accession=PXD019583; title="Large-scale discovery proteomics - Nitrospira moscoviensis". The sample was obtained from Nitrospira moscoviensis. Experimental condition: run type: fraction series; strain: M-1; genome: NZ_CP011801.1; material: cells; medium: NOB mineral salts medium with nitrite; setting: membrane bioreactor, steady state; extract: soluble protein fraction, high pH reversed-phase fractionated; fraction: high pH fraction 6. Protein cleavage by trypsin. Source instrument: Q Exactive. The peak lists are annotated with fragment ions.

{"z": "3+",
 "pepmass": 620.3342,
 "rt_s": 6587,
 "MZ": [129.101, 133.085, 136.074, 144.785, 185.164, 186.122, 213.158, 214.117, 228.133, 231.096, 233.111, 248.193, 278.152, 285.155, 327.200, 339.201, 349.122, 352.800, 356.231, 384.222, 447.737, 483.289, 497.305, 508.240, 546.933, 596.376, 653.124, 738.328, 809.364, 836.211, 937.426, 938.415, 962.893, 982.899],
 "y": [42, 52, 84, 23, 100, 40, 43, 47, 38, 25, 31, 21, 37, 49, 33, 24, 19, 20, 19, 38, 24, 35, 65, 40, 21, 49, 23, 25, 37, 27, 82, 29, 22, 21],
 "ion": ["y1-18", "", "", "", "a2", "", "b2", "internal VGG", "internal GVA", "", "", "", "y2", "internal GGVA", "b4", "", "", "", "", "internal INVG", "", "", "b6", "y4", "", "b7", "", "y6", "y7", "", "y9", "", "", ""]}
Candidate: IVGGVAVINVGAATETEMK
Estimated confidence: near certain
Theoretical neutral mass: 1857.9870 Da
Precursor mass error: -3.3 ppm
Explained intensity: 56%
Cleavages seen: 9 of 18
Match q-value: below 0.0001
Protein: Chaperonin GroEL (groEL, A0A0K2G9S5)
Organism: Nitrospira moscoviensis